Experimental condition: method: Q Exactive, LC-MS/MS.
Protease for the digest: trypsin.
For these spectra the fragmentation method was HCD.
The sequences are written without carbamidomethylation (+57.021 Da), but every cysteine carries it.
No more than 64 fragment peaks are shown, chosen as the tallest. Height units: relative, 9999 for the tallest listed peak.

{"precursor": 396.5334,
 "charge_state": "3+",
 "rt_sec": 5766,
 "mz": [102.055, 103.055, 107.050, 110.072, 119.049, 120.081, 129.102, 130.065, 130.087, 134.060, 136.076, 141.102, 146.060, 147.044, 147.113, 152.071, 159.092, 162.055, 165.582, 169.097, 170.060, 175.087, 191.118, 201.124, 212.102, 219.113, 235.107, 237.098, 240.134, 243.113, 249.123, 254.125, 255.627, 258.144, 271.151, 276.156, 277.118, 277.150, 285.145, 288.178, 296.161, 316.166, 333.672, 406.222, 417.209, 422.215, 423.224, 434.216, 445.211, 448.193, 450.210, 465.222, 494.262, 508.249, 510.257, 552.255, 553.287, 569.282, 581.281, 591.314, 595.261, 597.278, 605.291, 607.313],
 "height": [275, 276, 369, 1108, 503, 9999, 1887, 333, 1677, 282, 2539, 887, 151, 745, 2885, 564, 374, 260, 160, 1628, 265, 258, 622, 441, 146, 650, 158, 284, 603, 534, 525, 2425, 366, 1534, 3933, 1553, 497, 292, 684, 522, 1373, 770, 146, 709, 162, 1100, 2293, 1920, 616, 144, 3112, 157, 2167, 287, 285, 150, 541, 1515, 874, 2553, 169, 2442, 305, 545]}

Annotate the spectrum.
imm(F) at 120.081 | b3 at 450.210 | y1 at 147.113 | y5 at 591.314 | imm(Y) at 136.076 | b4 at 597.278 | y3 at 423.224 | y4 at 494.262 | y1-H2O at 129.102 | y1-NH3 at 130.087 | int. PA at 169.097 | y2 at 276.156 | y2-H2O at 258.144 | a4 at 569.282 | y5 2+ at 296.161 | a3 at 422.215 | int. PA-CO at 141.102 | int. FPA at 316.166 | int. AF at 219.113 | int. AF-CO at 191.118 | int. PAFE at 445.211 | int. FE-CO at 249.123 | int. FE at 277.118 | imm(E) at 102.055

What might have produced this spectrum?
[+43.0058]-SRYFPAFEK (near certain)

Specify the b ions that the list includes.
b3 and b4.

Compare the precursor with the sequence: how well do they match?
Calculated m/z 396.5330 implies an error of +1.1 ppm.

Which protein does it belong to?
Glutathione S-transferase A3 (GSTA3, Q16772), residues 130 to 138.

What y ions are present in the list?
y1, y2, y3, y4 and y5.